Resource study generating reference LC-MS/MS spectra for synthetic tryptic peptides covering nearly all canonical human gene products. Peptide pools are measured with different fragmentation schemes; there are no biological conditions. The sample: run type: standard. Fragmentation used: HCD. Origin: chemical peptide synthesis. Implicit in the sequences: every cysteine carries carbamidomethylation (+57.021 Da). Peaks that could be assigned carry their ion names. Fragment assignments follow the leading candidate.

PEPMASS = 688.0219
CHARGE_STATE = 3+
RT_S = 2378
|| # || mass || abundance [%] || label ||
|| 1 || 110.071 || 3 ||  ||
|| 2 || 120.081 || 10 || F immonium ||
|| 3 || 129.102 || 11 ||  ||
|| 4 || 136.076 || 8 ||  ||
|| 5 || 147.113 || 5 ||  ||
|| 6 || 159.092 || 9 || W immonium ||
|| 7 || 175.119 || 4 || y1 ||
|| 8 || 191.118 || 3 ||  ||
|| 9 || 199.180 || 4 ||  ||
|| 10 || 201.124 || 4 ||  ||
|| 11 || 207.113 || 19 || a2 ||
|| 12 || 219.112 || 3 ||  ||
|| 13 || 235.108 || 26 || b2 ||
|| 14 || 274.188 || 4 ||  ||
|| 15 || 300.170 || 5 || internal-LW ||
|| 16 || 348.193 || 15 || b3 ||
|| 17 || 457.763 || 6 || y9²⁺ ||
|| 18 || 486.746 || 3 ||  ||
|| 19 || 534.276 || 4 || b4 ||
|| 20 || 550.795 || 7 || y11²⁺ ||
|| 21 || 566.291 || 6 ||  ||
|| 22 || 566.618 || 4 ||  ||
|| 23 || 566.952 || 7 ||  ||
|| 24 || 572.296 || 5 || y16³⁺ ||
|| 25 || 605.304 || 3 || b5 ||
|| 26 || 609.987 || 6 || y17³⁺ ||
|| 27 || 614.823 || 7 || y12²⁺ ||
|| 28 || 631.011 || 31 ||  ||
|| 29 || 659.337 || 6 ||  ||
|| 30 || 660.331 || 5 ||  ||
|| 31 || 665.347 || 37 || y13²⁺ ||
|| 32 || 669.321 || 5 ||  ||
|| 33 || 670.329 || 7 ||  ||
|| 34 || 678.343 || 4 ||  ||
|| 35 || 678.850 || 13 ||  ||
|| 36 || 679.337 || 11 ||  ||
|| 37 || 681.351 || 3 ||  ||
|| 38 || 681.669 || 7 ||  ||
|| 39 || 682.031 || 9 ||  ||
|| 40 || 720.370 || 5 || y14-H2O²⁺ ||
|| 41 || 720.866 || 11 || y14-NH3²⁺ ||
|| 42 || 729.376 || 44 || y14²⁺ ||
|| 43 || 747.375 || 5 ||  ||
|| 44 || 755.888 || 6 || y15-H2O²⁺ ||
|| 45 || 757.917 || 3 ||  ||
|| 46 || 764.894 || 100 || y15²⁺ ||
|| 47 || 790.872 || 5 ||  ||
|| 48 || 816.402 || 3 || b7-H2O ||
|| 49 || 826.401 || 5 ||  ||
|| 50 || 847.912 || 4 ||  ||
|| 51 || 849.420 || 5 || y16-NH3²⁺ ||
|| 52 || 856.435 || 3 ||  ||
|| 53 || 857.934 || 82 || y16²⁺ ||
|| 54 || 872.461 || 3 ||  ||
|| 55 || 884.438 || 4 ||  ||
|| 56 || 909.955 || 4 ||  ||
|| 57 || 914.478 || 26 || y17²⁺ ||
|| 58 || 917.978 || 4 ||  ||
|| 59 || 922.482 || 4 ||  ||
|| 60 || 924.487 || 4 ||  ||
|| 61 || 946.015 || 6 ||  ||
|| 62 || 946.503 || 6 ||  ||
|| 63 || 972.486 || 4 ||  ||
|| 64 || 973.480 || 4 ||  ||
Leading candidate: SFLWAQTQADAASGLPRSR [near certain]
Calculated mass: 2061.0392 Da; Share of listed intensity explained: 66%; Cleavages seen: 9 of 18